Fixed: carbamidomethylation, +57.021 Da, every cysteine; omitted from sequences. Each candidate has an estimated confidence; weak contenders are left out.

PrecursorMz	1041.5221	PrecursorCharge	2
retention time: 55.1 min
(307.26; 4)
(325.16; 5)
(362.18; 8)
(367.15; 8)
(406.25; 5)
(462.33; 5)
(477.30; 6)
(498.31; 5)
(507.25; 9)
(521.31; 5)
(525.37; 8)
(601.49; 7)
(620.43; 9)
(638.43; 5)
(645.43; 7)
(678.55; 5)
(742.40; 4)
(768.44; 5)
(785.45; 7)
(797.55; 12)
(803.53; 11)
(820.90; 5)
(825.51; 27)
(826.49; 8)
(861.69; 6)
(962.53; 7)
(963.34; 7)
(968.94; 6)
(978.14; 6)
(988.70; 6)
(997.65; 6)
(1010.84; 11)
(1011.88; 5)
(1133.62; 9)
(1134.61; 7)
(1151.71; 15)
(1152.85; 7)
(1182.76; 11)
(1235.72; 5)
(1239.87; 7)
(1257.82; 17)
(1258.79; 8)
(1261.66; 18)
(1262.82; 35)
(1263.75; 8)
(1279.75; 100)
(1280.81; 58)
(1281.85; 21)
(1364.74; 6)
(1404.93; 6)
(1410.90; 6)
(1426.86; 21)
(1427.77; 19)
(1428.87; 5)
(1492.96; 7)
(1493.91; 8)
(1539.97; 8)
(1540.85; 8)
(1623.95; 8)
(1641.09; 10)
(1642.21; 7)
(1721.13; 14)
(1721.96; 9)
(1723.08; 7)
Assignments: 362.18 [y3] | 477.30 [y4] | 1182.76 [y10] | 1279.75 [y11] | 1426.86 [y12] | 1539.97 [y13] | 1641.09 [y14] | 803.53 [b8] | 997.65 [b10] | 1492.96 [b14] | 1721.13 [b16] | 1261.66 [y11-H2O] | 1262.82 [y11-NH3] | 1623.95 [y14-NH3] | 325.16 [b4-H2O] | 525.37 [b6-H2O] | 638.43 [b7-H2O] | 785.45 [b8-H2O] | 1263.75 [y11-NH3 M+1] | 1280.81 [y11 M+1] | 1427.77 [y12 M+1] | 1493.91 [b14 M+1] | 1540.85 [y13 M+1] | 1642.21 [y14 M+1] | 1721.96 [b16 M+1]
Peptide: SAPSVTLFPPSKEELDTNK plus a sodium ion in place of a proton (+21.982 Da), site not determined (confidence 90%)

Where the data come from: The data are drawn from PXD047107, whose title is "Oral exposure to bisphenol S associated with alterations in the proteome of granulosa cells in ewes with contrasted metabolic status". Sample from Ovis aries. Conditions of this sample: strain: Ile-de-France; material: granulosa cells from preovulatory follicles; fraction: gel band 3. Digestion was done with trypsin. MS instrument: LTQ Orbitrap Velos. Fragments were measured at unit resolution, so match them within 0.5 m/z.